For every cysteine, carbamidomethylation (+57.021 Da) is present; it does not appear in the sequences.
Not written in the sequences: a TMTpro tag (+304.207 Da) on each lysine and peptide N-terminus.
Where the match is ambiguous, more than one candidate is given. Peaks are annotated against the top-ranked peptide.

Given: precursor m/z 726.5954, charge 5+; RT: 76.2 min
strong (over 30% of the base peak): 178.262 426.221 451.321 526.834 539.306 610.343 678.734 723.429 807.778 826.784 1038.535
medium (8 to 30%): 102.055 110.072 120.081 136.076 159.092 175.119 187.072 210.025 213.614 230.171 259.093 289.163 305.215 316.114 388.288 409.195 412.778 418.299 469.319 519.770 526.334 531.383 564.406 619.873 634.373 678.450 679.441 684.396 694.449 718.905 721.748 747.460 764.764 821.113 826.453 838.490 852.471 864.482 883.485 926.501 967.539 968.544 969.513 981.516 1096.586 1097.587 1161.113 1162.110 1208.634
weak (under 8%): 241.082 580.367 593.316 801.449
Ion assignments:
m/z 102.055: immonium E
m/z 110.072: immonium H
m/z 120.081: immonium F
m/z 159.092: immonium W
m/z 175.119: y1
m/z 187.072: int(EG)
m/z 213.614: y3 2+
m/z 241.082: int(EE-H2O)
m/z 259.093: int(EE)
m/z 289.163: y2
m/z 305.215: intact tag
m/z 316.114: int(EEG)
m/z 409.195: y3-NH3
m/z 412.778: b2 2+
m/z 426.221: y3
m/z 469.319: b3 2+
m/z 519.770: y9 2+
m/z 526.834: b4 2+
m/z 539.306: y4
m/z 593.316: y5-NH3
m/z 610.343: y5
m/z 619.873: b5 2+
m/z 678.734: b9 3+
m/z 684.396: b6 2+
m/z 718.905: b7-H2O 2+
m/z 721.748: b10 3+
m/z 723.429: y6
m/z 764.764: b11 3+
m/z 801.449: b8 2+
m/z 807.778: b12 3+
m/z 826.784: b13 3+
m/z 852.471: y7
m/z 864.482: b14 3+
m/z 883.485: b15 3+
m/z 926.501: b16 3+
m/z 969.513: b17 3+
m/z 981.516: y8
m/z 1038.535: y9
m/z 1208.634: y11
First choice: SKLDWESFKEEEGIGEELAIHNR, confident, 99%
Modifications: only the fixed ones; Mass error: +1.4 ppm; Intensity explained: 70%; Cleavages seen: 20 of 22; Protein's organism: Mus musculus

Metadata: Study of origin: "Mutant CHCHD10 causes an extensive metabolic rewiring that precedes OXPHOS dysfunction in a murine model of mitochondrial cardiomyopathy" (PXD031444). Organism(s): Mus musculus. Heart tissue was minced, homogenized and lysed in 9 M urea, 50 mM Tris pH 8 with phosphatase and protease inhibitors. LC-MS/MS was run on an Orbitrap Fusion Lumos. Recorded for this sample: material: heart. Digestion enzyme: trypsin. Fragmentation was carried out by HCD, with Orbitrap Fusion Lumos as the instrument.